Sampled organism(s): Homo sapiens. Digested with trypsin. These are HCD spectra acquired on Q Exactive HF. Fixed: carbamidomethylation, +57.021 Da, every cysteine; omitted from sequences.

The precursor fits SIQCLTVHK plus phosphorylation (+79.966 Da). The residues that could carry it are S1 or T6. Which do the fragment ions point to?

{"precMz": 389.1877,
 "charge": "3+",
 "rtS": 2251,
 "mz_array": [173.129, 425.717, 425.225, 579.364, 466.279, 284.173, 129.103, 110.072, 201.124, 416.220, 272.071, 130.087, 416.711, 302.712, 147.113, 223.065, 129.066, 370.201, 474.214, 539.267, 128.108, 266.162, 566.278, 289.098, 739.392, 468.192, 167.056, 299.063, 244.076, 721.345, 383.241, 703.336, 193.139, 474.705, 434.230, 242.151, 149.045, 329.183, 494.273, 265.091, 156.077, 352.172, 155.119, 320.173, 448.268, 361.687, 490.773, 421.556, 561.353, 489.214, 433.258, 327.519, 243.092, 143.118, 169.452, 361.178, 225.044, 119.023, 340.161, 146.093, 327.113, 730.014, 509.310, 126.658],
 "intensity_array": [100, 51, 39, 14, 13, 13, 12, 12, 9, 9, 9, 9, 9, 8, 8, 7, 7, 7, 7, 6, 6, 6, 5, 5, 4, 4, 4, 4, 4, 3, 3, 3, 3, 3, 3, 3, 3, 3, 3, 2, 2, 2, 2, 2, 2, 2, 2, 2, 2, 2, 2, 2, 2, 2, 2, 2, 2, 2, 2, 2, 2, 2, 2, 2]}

It is T6, and not S1, that fits b2 at 201.124, b3 at 329.183 and b4 at 489.214. The position is T6, as in SIQCLT[+79.9663]VHK.

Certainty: secure, 99%
Interpreted peaks: 173.129 -> a2 | 579.364 -> y5-98 | 466.279 -> y4-98 | 284.173 -> y2 | 129.103 -> y1-18 | 110.072 -> immonium H | 201.124 -> b2 | 130.087 -> y1-17 | 147.113 -> y1 | 370.201 -> y6-98(2+) | 474.214 -> y7-18(2+) | 266.162 -> y2-18 | 289.098 -> internal-QC | 739.392 -> y6-98 | 383.241 -> y3 | 474.705 -> y7-17(2+) | 434.230 -> y7-98(2+) | 242.151 -> internal-IQ | 329.183 -> b3 | 490.773 -> y8-98(2+) | 489.214 -> b4